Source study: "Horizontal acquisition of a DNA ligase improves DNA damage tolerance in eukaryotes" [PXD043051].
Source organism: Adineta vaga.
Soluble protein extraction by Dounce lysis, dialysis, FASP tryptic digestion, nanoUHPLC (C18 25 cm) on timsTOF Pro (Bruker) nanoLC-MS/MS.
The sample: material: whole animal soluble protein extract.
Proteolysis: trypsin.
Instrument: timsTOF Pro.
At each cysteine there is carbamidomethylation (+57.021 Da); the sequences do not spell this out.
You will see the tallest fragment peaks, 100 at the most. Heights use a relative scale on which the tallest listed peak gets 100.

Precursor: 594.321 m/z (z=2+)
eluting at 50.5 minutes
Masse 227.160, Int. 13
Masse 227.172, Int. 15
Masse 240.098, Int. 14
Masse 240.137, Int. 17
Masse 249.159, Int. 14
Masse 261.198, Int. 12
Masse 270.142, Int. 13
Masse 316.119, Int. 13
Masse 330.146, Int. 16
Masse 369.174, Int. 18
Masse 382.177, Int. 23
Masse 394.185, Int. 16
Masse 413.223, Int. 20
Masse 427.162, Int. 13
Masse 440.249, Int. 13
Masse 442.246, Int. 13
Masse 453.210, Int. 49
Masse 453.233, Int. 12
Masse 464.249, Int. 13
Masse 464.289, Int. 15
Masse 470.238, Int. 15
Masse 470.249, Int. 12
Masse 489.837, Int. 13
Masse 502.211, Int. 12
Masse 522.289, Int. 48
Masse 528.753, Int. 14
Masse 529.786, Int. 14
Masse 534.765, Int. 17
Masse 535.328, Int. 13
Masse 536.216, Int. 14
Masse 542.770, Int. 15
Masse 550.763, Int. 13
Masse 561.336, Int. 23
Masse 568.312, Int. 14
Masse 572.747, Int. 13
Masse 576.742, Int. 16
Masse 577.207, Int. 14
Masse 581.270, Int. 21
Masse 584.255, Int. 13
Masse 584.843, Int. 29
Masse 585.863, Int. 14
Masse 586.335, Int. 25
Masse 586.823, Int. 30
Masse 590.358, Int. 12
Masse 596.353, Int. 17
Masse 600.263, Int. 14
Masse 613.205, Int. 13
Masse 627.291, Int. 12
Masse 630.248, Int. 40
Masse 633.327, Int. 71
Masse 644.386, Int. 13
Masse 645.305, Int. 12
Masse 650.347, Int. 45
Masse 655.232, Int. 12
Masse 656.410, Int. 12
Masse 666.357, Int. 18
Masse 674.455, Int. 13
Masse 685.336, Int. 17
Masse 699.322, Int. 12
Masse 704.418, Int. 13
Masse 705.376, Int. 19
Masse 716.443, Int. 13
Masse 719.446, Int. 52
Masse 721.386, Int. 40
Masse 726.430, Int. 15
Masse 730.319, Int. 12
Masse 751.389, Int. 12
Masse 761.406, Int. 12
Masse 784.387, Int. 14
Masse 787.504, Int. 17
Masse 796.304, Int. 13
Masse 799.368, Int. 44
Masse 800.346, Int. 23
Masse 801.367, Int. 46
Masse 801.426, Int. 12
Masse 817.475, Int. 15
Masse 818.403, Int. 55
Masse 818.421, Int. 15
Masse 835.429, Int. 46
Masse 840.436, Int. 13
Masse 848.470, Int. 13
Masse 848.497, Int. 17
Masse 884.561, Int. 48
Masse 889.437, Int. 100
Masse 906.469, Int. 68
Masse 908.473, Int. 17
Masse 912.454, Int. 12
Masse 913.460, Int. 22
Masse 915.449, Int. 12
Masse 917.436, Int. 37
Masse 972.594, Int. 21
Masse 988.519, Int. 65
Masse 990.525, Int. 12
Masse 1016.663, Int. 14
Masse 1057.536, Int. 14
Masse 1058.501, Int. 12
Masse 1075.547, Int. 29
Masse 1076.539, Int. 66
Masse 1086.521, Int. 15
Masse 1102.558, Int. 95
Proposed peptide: LS(-h2o)VANAQFDLK (confidence 0.85)
Monoisotopic mass: 1186.6346 Da | Bond coverage: 5 of 10 | Measured neutral mass: 1186.627 Da | Order taken from the database: L1-V3, F8-K11
Labelled peaks: 889.437 = y8-NH3, 633.327 = y5-NH3, 906.469 = y8, 988.519 = y9-NH3, 818.403 = y7-NH3, 522.289 = y4, 835.429 = y7, 650.347 = y5, 721.386 = y6, 666.357 = b7, 1057.536 = y10-NH3